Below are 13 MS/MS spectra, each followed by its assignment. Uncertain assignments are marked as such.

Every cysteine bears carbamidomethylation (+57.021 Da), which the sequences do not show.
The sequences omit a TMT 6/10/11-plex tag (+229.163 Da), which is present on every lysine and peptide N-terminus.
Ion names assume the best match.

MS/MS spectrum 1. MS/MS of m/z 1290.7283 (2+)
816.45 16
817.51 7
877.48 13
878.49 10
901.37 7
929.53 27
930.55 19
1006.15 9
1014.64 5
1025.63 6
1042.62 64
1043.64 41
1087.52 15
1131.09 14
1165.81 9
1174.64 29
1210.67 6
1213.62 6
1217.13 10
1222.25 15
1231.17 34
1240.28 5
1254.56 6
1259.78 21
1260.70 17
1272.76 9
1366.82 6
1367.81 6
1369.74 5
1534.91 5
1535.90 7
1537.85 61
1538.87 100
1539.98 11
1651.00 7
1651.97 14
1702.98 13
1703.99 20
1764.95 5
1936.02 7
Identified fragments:
y(8) 877.48
y(12) 1213.62
y(13) +R 1369.74
y(15) +PA 1537.85
y(16) +I 1651.00
b(6) 816.45
b(7) +L 929.53
b(8) +I 1042.62
b(10) +PA 1210.67
b(11) +R 1366.82
b(13) +PA 1534.91
b(15) +PA 1702.98
b(21) 2+ 1174.64
b(22) 2+ +L 1231.17
b(8)-NH3 1025.63
a(8) 1014.64
b(6) iso1 817.51
b(8) iso1 1043.64
Best hit: ISSQGNLIPARPAPAPPLYSSLT as its M+1 isotope
Chance of being right: 85%
Runners-up: ISSQGN[Deamidated]LIPARPAPAPPLYSSLT 10%
Calculated mass: 2578.4322 Da | Explained intensity: 51% | Residues the ladder does not order: I1-N6, P9-A10, P12-A13, P14-A15, P16-S21

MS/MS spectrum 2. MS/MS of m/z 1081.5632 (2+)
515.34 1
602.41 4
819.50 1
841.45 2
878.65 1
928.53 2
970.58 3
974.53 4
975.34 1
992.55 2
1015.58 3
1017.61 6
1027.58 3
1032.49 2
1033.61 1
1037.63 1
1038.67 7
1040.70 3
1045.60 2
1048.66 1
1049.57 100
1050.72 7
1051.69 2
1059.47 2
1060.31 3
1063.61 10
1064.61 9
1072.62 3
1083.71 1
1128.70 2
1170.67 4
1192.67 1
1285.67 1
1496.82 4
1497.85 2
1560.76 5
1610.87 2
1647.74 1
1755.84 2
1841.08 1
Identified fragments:
y(8) 992.55
y(14) 1560.76
b(3) +IAT 515.34
b(4) +S 602.41
b(8) 970.58
b(9) +L 1083.71
b(10) +S 1170.67
b(14) 1610.87
b(16) +TE 1841.08
y(8)-H2O 974.53
precursor-H2O 2+ 1072.62
y(8)-H2O iso1 975.34
Best hit: IATSPAAELSPTELTEM[Oxidation]R
Chance of being right: 90%
Calculated mass: 2161.1139 Da | Explained intensity: 15% | Residues the ladder does not order: I1-T3, P5-E8, P11-L14, T15-E16, M17-R18

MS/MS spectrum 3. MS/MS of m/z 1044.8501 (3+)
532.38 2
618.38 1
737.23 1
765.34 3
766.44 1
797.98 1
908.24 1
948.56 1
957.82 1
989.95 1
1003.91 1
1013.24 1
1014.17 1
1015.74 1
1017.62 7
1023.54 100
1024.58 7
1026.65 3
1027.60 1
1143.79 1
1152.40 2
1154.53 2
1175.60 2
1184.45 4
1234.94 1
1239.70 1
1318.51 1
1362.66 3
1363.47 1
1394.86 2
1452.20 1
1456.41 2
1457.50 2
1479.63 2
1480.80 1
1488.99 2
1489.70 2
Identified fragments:
y(2) +KR 532.38
y(18) 2+ 1184.45
b(4) 765.34
b(4) iso1 766.44
Best hit: DWSFPYEYNYGLQGGM[Oxidation]AFLDKR as its M+1 isotope
Chance of being right: 90%
Calculated mass: 3130.5264 Da | Explained intensity: 6% | Residues the ladder does not order: D1-F4, P5-D20, K21-R22

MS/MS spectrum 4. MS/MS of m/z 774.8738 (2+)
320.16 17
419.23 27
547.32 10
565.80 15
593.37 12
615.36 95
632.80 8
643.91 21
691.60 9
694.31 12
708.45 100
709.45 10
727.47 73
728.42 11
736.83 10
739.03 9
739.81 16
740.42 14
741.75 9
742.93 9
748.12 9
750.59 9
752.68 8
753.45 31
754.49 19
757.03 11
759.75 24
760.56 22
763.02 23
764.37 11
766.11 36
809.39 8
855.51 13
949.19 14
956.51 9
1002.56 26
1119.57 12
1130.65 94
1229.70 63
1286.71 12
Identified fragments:
y(3) +GED 320.16
y(4) +V 419.23
y(5) +Q 547.32
y(6) +F 694.31
y(7) +D 809.39
y(8) +F 956.51
y(9) +Y 1119.57
b(3) +TVY 593.37
b(4) +F 740.42
b(5) +D 855.51
b(6) +F 1002.56
b(7) +Q 1130.65
b(8) +V 1229.70
b(9) +G 1286.71
precursor-H2O 2+ 766.11
Best hit: TVYFDFQVGED
Chance of being right: 99%
Calculated mass: 1547.7347 Da | Explained intensity: 39% | Residues the ladder does not order: T1-V2, E10-D11

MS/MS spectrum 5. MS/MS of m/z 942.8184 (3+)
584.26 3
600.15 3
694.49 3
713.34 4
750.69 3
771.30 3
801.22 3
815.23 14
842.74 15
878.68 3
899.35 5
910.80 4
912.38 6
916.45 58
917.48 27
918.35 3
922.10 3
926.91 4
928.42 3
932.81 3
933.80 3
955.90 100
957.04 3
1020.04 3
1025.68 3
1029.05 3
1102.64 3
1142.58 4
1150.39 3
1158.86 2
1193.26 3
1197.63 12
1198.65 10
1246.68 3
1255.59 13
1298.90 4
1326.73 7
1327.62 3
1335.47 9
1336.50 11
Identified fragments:
y(10) 1197.63
y(11) +E 1326.73
y(12) 2+ +K 842.74
y(14) 2+ +PE 955.90
y(19) 2+ 1255.59
b(6) 916.45
b(8) +PE 1142.58
b(10) 2+ +KE 815.23
b(16) 2+ 1158.86
b(6) iso1 917.48
y(10) iso1 1198.65
y(11) iso1 1327.62
Best hit: SPLNCDPEKEPACVFLSFTR as its M+1 isotope
Chance of being right: 90%
Calculated mass: 2824.4294 Da | Explained intensity: 72% | Residues the ladder does not order: P2-D6, P7-E8, P11-L16, S17-R20

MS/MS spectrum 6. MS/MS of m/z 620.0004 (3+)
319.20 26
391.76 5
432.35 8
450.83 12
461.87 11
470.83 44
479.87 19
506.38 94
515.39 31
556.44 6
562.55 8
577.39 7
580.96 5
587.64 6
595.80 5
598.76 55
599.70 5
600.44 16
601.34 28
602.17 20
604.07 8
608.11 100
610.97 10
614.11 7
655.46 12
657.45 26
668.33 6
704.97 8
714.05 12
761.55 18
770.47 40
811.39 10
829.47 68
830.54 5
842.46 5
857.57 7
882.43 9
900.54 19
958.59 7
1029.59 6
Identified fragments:
y(3) +GSR 319.20
y(4) +L 432.35
y(6) +PA 600.44
y(7) +G 657.45
y(9) +N[Deamidated]G 829.47
y(10) +A 900.54
y(10) 2+ 450.83
b(4) 556.44
b(5) +V 655.46
b(7) +DS 857.57
b(8) +T 958.59
b(8) 2+ 479.87
b(9) +A 1029.59
b(9) 2+ 515.39
b(11) 2+ +N[Deamidated]G 601.34
b(14) 2+ +GPA 714.05
b(17) 2+ +LGS 842.46
b(9)-H2O 2+ 506.38
b(14)-H2O 2+ 704.97
b(15)-H2O 2+ 761.55
b(6) or b(15) 2+ 770.47
precursor-H2O 3+ 614.11
y(9) iso1 830.54
Best hit: GVVAVDSTAN[Deamidated]GGPALGSR
Chance of being right: 95%
Calculated mass: 1856.9795 Da | Explained intensity: 61% | Residues the ladder does not order: G1-A4, D6-S7, N10-G11, P13-A14, G16-S17

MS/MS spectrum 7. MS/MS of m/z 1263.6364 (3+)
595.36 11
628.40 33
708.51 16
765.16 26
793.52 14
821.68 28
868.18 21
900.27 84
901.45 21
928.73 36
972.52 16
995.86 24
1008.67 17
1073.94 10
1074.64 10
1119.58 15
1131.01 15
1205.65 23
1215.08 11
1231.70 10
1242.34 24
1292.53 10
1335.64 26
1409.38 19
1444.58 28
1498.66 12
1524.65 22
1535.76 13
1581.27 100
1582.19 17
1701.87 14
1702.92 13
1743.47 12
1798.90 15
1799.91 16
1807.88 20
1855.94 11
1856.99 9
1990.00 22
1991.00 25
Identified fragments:
y(5) 628.40
y(7) +CL 901.45
y(8) +A 972.52
y(9) +F 1119.58
y(15) 2+ 900.27
y(16) 2+ +G 928.73
y(18) 2+ +MC 1074.64
y(19) 2+ +L 1131.01
y(22) 2+ +PLI 1292.53
y(26) 2+ 1498.66
b(3) +DHL 595.36
b(5) +PT 793.52
b(9) 1205.65
b(11) 2+ +PL 708.51
b(12) 2+ +I 765.16
b(13) 2+ +L 821.68
b(16) +MCG 1990.00
b(16) 2+ 995.86
b(20) 2+ 1215.08
b(22) 2+ +IQ[Deamidated] 1335.64
b(23) 2+ +F 1409.38
b(24) 2+ +A 1444.58
b(25) 2+ +C 1524.65
b(26) 2+ +L 1581.27
b(29) 2+ +PNL 1743.47
b(30) 2+ +E 1807.88
y(10)-NH3 1231.70
b(30)-H2O 2+ 1798.90
b(16) iso1 1991.00
Best hit: DHLPTPGEEPLILMCGPPPM[Oxidation]IQ[Deamidated]FACLPNLER
Chance of being right: 75%
Runners-up: DHLPTPGEEPLILMCGPPPM[Oxidation]IQFACLPNLER as its M+1 isotope 15%

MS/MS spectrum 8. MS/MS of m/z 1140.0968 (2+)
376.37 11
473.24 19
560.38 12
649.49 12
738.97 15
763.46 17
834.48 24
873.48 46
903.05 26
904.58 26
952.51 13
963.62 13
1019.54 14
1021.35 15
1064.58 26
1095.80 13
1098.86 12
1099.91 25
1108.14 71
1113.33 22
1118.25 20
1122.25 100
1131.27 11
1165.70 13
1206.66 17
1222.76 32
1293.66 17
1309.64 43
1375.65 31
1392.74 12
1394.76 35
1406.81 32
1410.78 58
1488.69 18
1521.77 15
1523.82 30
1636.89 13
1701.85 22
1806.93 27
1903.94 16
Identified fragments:
y(7) 904.58
y(8) +D 1019.54
y(11) +EEE 1406.81
y(12) +D 1521.77
y(15) +ATL 1806.93
b(2) +QD 473.24
b(6) 873.48
b(10) 1375.65
b(11) +I 1488.69
y(16)-H2O 1903.94
y(16)-H2O 2+ 952.51
precursor-H2O 2+ 1131.27
Best hit: QDATLDEEEDIIIIYNR
Chance of being right: 70%

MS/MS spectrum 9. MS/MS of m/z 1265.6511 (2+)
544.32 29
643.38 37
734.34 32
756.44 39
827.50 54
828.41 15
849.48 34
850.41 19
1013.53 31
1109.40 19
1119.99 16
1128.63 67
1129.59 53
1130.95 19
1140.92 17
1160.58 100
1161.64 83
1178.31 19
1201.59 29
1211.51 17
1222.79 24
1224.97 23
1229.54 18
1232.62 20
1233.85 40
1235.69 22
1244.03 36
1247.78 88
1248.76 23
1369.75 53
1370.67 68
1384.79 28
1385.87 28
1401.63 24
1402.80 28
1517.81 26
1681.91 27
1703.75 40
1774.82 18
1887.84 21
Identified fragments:
y(6) 734.34
y(7) +D 849.48
y(10) +PVD 1160.58
y(12) +Q[Deamidated]I 1402.80
y(13) +D 1517.81
y(14) +W 1703.75
y(15) +A 1774.82
y(16) +L 1887.84
b(3) +NEA 544.32
b(4) +V 643.38
b(5) +L 756.44
b(6) +A 827.50
b(7) +W 1013.53
b(8) +D 1128.63
b(10) +Q[Deamidated]I 1370.67
b(13) +PVD 1681.91
y(12)-H2O 1384.79
a(9) 1229.54
b(6) iso1 828.41
y(7) iso1 850.41
b(8) iso1 1129.59
y(10) iso1 1161.64
Best hit: NEAVLAWDQ[Deamidated]IPVDDQNGFIR
Chance of being right: 55%
Runners-up: NEAVLAWDQIPVDDQN[Deamidated]GFIR 20%; NEAVLAWDQIPVDDQNGFIR as its M+1 isotope 10%

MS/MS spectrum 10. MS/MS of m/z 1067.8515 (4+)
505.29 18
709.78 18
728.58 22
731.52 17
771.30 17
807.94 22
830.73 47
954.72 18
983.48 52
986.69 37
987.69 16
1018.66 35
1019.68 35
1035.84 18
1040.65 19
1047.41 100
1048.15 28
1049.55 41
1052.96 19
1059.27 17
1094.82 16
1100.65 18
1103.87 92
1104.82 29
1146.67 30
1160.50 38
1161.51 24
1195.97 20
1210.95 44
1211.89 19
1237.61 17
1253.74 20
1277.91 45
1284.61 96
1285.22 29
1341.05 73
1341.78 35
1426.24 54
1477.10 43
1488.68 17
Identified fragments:
y(2) +EK 505.29
y(10) 2+ 954.72
y(12) 2+ +AG 1018.66
y(13) 2+ +G 1047.41
y(14) 2+ +L 1103.87
y(15) 2+ +L 1160.50
y(16) 2+ +T 1210.95
y(17) 2+ +F 1284.61
y(18) 2+ +I 1341.05
y(20) 2+ +GI 1426.24
y(26) 3+ 1146.67
b(5) 731.52
b(6) +V 830.73
b(8) +GV 986.69
b(9) +N 1100.65
b(8) iso1 987.69
Best hit: MVVTAVGVNSQTGIIFTLLGAGGEEEEKKDEK as its M+2 isotope
Chance of being right: 90%
Calculated mass: 4265.3640 Da | Explained intensity: 54% | Residues the ladder does not order: M1-A5, G7-V8, S10-T12, G13-I14, A21-G22, G23-D30, E31-K32

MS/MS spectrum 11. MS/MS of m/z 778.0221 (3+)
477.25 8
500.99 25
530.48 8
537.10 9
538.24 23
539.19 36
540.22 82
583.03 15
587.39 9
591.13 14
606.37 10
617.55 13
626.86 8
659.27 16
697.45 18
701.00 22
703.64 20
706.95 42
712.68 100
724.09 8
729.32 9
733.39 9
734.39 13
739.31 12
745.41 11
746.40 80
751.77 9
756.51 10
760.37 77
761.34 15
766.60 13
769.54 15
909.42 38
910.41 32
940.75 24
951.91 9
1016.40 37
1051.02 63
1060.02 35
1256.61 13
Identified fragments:
y(8) 909.42
b(4) 587.39
b(8) 2+ 539.19
b(9) 2+ +S 583.03
b(12) 2+ +SGD 712.68
b(10)-H2O 2+ 617.55
y(14)-H2O 2+ or b(13)-H2O 2+ 751.77
b(16) 2+ or b(7) 940.75
y(19) 2+ or b(17) 2+ 1016.40
Best hit: AAQSPQQHSSGDPTEEESPV plus a sodium ion in place of a proton (+21.982 Da), site not determined
Chance of being right: 40%

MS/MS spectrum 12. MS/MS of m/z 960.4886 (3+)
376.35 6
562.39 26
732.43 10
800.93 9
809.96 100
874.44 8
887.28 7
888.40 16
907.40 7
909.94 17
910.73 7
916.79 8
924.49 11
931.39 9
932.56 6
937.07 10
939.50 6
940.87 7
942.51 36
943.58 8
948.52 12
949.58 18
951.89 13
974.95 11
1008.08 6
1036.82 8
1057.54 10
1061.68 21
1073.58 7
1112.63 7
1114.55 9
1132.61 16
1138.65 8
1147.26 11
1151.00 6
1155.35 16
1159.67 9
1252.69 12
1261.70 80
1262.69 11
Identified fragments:
y(1) +K 376.35
y(2) +W 562.39
y(4) +GI 732.43
y(12) 2+ 809.96
y(13) 2+ +E 874.44
y(14) 2+ +A 909.94
y(17) 2+ +DVI 1073.58
b(6) 948.52
b(7) +I 1061.68
b(8) +A 1132.61
b(9) +E 1261.70
b(19) 2+ 1159.67
b(20) 2+ +W 1252.69
y(12)-H2O 2+ 800.93
b(8)-H2O 1114.55
b(9) iso1 1262.69
Best hit: IDFEDVIAEPEGTH[Oxidation]SFDGIWK
Chance of being right: 35%

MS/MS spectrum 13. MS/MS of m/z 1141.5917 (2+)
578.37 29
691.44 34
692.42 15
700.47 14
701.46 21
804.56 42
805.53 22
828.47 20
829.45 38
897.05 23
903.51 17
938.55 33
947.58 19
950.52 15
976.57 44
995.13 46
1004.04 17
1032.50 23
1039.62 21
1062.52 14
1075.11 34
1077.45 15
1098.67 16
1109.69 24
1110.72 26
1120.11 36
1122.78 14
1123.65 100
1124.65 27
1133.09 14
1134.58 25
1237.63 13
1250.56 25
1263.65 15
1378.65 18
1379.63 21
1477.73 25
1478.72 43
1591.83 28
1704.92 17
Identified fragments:
y(8) 950.52
y(10) +AI 1134.58
y(12) +ED 1378.65
y(13) +V 1477.73
b(3) +ANY 578.37
b(4) +L 691.44
b(5) +I 804.56
b(6) +V 903.51
b(7) +E 1032.50
b(4) iso1 692.42
b(5) iso1 805.53
Best hit: ANYLIVEDAICNELGTTR as its M+1 isotope
Chance of being right: 90%
Calculated mass: 2280.1623 Da | Explained intensity: 25% | Residues the ladder does not order: A1-Y3, A9-I10, C11-R18

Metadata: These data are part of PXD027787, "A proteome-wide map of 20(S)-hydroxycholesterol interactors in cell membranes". The sample material stems from Mus musculus. Experimental condition: strain: NIH3T3; material: cell lysate; extract: biotinylated 20(S)-hydroxycholesterol probe pulldown; method: TMT6plex labelling, real-time search. Protein cleavage by trypsin. Method used for fragmentation: CID. Fragment m/z values are accurate only to about 0.5.